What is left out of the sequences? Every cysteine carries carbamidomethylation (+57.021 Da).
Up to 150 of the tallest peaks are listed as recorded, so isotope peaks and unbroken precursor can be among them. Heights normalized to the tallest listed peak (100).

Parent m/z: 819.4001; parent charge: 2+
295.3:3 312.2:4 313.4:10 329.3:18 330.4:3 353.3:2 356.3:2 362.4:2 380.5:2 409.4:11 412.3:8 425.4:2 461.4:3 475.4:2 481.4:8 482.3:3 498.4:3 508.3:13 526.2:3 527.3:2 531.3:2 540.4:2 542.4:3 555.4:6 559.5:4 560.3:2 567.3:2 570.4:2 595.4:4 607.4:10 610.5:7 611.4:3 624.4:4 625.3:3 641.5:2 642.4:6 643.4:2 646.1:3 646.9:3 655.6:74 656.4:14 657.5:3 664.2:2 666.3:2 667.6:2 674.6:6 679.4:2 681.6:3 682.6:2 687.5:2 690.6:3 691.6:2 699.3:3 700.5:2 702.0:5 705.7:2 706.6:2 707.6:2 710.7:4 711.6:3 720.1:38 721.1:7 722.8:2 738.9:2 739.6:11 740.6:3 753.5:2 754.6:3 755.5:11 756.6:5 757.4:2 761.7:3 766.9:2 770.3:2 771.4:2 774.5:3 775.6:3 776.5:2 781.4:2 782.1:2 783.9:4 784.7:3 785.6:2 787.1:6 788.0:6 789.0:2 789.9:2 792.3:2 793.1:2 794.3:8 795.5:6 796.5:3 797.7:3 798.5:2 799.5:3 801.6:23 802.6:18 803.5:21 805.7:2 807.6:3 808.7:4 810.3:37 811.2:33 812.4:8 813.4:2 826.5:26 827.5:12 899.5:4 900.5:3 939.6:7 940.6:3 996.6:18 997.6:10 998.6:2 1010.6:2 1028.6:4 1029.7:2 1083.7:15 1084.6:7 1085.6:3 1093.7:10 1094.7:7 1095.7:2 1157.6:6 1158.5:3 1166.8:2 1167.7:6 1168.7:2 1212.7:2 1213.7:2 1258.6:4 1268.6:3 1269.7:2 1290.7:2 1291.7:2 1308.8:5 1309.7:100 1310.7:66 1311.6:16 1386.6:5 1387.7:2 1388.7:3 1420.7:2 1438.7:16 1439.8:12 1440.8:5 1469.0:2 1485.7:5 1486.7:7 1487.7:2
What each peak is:
380.5  y3
481.4  y4
610.5  y5
739.6  y6
826.5  y7
939.6  y8
996.6  y9
1083.7  y10
1212.7  y11
1309.7  y12
655.6  y12 2+
1438.7  y13
720.1  y13 2+
329.3  b3
555.4  b5
642.4  b6
699.3  b7
899.5  b9
1028.6  b10
1157.6  b11
1258.6  b12
1386.6  b13
1485.7  b14
1291.7  y12-H2O
312.2  b3-NH3
409.4  b4-NH3
624.4  b6-H2O
1010.6  b10-H2O
810.3  p-H2O 2+
482.3  y4 isotope
611.4  y5 isotope
643.4  b6 isotope
740.6  y6 isotope
827.5  y7 isotope
900.5  b9 isotope
940.6  y8 isotope
997.6  y9 isotope
1029.7  b10 isotope
1084.6  y10 isotope
1158.5  b11 isotope
1213.7  y11 isotope
1310.7  y12 isotope
1387.7  b13 isotope
1439.8  y13 isotope
Match: AQEPESGLSEETQVK(+6) [0.99]
Mods: a heavy SILAC label on K15 | Precursor mass error: -1.9 ppm | Intensity explained: 55% | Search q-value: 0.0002 | Protein match: DNA-dependent protein kinase catalytic subunit (PRKDC, P78527) | Species: Homo sapiens | Observed mass: 1636.786 Da | Residues the ladder does not order: A1-Q2

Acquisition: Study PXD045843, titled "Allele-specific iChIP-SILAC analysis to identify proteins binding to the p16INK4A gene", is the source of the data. Sample from Homo sapiens. The sample: strain: HCT116; material: cells; treatment: anti-FLAG immunoprecipitation (iChIP of p16INK4A locus). Digest: trypsin. Instrument = LTQ Orbitrap Velos; fragmentation = CID. The fragment scans are low resolution (about ±0.5 m/z).